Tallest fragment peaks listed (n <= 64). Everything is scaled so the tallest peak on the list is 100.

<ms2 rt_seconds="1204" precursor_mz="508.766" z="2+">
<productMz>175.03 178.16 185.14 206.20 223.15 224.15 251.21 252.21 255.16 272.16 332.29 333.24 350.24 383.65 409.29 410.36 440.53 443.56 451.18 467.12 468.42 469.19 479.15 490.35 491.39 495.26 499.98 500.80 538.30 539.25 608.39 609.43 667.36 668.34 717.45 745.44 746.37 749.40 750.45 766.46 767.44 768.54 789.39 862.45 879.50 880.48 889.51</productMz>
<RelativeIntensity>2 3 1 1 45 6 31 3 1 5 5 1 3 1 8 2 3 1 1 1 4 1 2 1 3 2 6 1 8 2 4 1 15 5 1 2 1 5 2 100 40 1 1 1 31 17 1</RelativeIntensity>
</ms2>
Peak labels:
ion	m/z
y(2)+	272.16
y(3)+	409.29
y(4)+	538.30
y(5)+	667.36
y(6)+	766.46
y(7)+	879.50
y(7)++	440.53
b(2)+	251.21
b(3)+	350.24
b(4)+	479.15
b(5)+	608.39
b(6)+	745.44
y(6)-NH3+	749.40
b(3)-H2O+	332.29
a(2)+	223.15
parent-H2O++	499.98
y(3)+ isotope	410.36
y(4)+ isotope	539.25
b(5)+ isotope	609.43
y(5)+ isotope	668.34
b(6)+ isotope	746.37
y(6)-NH3+ isotope	750.45
y(6)+ isotope	767.44
y(7)+ isotope	880.48
Peptide matches:
1. HIVEEHPR: 99%

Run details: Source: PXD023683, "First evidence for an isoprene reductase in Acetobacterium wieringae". Experimental condition: organism: enrichment culture (Acetobacterium wieringae and Comamonas sp.); material: cells; medium: H2/bicarbonate minimal medium; treatment: no isoprene; time: 10 days. Proteins were subjected to digestion with trypsin. Spectra were recorded on Orbitrap Fusion Lumos using HCD fragmentation. MS2 resolution: low (0.5 m/z tolerance).